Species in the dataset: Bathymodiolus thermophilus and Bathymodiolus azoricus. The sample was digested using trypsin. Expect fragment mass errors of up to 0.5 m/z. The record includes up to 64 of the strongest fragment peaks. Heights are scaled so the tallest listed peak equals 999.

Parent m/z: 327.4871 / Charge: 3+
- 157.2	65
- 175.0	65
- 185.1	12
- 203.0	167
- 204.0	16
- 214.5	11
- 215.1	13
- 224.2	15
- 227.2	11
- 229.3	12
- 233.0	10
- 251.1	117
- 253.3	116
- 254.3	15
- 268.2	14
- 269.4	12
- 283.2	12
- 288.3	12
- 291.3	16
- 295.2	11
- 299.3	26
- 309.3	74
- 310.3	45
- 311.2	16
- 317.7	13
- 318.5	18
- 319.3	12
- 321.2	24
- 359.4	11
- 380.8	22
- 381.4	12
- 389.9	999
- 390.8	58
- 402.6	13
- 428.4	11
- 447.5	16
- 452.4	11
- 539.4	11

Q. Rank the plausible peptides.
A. SDPFSHYK (confidence 95%)

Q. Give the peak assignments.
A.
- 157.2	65 [n/a]
- 175.0	65 [n/a]
- 185.1	12 [n/a]
- 203.0	167 [b2]
- 204.0	16 [n/a]
- 214.5	11 [n/a]
- 215.1	13 [n/a]
- 224.2	15 [n/a]
- 227.2	11 [n/a]
- 229.3	12 [n/a]
- 233.0	10 [n/a]
- 251.1	117 [n/a]
- 253.3	116 [n/a]
- 254.3	15 [n/a]
- 268.2	14 [n/a]
- 269.4	12 [n/a]
- 283.2	12 [n/a]
- 288.3	12 [n/a]
- 291.3	16 [n/a]
- 295.2	11 [n/a]
- 299.3	26 [n/a]
- 309.3	74 [n/a]
- 310.3	45 [n/a]
- 311.2	16 [n/a]
- 317.7	13 [n/a]
- 318.5	18 [n/a]
- 319.3	12 [n/a]
- 321.2	24 [n/a]
- 359.4	11 [n/a]
- 380.8	22 [y6-H2O^2]
- 381.4	12 [n/a]
- 389.9	999 [y6^2]
- 390.8	58 [n/a]
- 402.6	13 [n/a]
- 428.4	11 [n/a]
- 447.5	16 [n/a]
- 452.4	11 [n/a]
- 539.4	11 [n/a]

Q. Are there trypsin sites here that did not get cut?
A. It has none.

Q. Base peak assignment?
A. m/z 389.9: y6^2, the last 6 residues (PFSHYK), charge 2+.